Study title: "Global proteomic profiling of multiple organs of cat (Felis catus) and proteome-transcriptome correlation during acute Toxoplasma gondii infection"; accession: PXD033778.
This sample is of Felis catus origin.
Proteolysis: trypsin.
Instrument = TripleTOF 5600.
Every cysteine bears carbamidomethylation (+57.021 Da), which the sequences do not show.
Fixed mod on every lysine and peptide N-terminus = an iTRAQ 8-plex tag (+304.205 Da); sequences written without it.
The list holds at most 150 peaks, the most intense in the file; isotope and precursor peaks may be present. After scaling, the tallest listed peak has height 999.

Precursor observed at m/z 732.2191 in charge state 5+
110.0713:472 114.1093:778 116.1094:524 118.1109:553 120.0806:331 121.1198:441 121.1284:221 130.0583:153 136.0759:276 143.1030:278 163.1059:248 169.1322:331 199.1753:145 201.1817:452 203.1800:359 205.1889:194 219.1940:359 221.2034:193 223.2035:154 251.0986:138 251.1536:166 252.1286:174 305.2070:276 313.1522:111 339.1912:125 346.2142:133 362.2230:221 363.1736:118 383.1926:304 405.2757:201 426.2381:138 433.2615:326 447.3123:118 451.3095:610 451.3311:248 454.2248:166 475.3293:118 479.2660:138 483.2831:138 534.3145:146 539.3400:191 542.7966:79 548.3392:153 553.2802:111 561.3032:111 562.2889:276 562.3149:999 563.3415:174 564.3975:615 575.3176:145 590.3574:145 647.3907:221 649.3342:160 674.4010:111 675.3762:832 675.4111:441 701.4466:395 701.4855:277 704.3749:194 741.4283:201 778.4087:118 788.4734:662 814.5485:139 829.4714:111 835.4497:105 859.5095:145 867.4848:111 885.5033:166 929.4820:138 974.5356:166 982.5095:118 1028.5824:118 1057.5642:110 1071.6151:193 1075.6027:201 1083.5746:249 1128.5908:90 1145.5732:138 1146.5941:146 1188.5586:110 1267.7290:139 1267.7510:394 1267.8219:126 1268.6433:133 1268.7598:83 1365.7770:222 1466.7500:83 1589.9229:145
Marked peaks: 451.3095 (y1 +K), 564.3975 (y2 +L), 701.4466 (y3 +H), 814.5485 (y4 +L), 1267.7510 (y9), 433.2615 (b2 +GA), 562.3149 (b3 +E), 675.4111 (b4 +I), 788.4734 (b5 +L), 859.5095 (b6 +A), 974.5356 (b7 +D), 1075.6027 (b8 +T), 885.5033 (b11^2+ +FKD), 1057.5642 (b8-18), 405.2757 (a2), 534.3145 (a3), 383.1926 (int. PVAD), 454.2248 (int. PVADA), 110.0713 (immonium H), 136.0759 (immonium Y), 114.1093 (reporter ion), 116.1094 (reporter ion), 118.1109 (reporter ion), 121.1198 (reporter ion), 1268.7598 (y9 M+1)
Interpretation: GAEILADTFKDYAVSTVPVADALHLK 90%
Elemental formula: C146[13C]21H270N39[15N]3O48
Error: -0.1 ppm
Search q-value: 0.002
Source protein: Dimethylargininase (DDAH1, A0ABI7YPM5)
Species: Felis catus
Order not fixed by the main ion series: G1-A2, F9-D11, Y12-V17, P18-A22